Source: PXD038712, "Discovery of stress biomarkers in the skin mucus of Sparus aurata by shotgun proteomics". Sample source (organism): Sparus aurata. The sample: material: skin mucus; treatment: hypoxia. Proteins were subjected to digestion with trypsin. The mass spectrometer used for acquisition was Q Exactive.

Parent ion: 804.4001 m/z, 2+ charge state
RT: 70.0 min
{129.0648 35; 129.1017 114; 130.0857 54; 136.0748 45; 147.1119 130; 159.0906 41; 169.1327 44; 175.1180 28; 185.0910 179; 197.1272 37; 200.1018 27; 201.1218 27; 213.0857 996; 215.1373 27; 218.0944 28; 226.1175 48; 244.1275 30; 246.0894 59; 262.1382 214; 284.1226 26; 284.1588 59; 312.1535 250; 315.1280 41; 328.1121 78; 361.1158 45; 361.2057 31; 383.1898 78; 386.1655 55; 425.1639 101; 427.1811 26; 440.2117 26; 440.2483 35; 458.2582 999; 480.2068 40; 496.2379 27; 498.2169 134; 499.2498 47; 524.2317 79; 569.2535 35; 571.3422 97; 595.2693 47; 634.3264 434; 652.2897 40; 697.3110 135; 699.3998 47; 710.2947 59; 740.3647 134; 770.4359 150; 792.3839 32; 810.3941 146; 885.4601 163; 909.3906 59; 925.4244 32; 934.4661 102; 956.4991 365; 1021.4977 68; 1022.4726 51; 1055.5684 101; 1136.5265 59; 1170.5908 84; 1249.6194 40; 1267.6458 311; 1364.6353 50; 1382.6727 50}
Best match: GAPDPDVADAQIPVDK 0.99
Modifications: none; Formula: C69H110N18O26; Theoretical neutral mass: 1606.7839 Da; Share of listed intensity explained: 82%; Cleavages seen: 14 of 15; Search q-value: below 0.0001; Protein: NAD-dependent protein deacylase sirtuin-5, mitochondrial (sirt5b, A0AAU7YGC7); Location: 194-209; Residues the ladder does not order: G1-A2
Explained peaks: 129.06 [b2], 129.10 [y1-H2O], 130.09 [y1-NH3], 147.11 [y1], 169.13 [int. PV-CO], 185.09 [int. PD-CO], 197.13 [int. PV], 200.10 [int. AQ], 213.09 [int. PD], 226.12 [b3], 244.13 [y2-H2O], 262.14 [y2], 284.12 [int. APD], 312.15 [int. PDV], 315.13 [int. DAQ], 328.11 [int. DPD], 361.21 [y3], 383.19 [int. PDVA], 386.17 [int. ADAQ], 425.16 [int. PDPD], 427.18 [int. DPDV], 440.25 [y4-H2O], 458.26 [y4], 498.22 [int. PDVAD], 524.23 [int. PDPDV], 569.25 [int. PDVADA], 571.34 [y5], 595.27 [int. PDPDVA], 634.33 [y12^2], 652.29 [b7], 699.40 [y6], 740.36 [y14^2], 770.44 [y7], 885.46 [y8], 909.39 [b10], 956.50 [y9], 1055.57 [y10], 1170.59 [y11], 1267.65 [y12], 1382.67 [y13]